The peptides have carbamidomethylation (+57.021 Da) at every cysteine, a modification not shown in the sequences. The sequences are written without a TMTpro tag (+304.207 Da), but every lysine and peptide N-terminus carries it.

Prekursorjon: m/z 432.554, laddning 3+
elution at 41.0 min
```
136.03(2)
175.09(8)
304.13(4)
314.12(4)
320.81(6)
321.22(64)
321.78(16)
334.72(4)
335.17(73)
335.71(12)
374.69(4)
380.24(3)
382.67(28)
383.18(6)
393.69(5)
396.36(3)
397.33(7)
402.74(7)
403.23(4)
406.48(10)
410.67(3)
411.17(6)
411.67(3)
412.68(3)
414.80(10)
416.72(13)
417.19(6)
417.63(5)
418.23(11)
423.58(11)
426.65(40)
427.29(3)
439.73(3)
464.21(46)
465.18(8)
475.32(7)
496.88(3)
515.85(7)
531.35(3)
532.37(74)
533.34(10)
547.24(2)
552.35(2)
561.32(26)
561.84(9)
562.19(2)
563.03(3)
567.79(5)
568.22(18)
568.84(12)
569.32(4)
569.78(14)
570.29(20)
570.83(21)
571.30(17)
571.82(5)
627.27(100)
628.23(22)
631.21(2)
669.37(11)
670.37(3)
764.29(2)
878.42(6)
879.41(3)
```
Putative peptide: LGGHYCER, probability 0.99
Mods: only the fixed ones | Theoretical neutral mass: 1294.6413 Da | Intensity explained: 60% | Bonds covered: 7 of 7 | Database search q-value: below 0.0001 | Source protein: Tetratricopeptide repeat protein (KY5_5618c, A0A291QGJ7) | Location: 778-785 | Protein's organism: Streptomyces formicae | Neutral mass: 1294.640 Da
Identified fragments: 627.27 y4; 532.37 b3; 335.17 b4²⁺; 464.21 y3; 426.65 p-H2O³⁺; 382.67 y5²⁺; 561.32 b7²⁺; 628.23 y4 isotope; 416.72 b5²⁺; 418.23 b1; 669.37 b4; 533.34 b3 isotope; 175.09 y1; 465.18 y3 isotope; 475.32 b2; 878.42 y7; 411.17 y6²⁺; 314.12 y4²⁺; 304.13 y2; 496.88 b6²⁺; 670.37 b4 isotope; 439.73 y7²⁺; 879.41 y7 isotope; 764.29 y5; 136.03 immonium Y

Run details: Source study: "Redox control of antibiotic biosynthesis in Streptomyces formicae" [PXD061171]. organism=Streptomyces formicae. Proteins were subjected to digestion with trypsin. MS instrument: Orbitrap Eclipse | fragmentation: CID. Fragment tolerance: 0.5 m/z.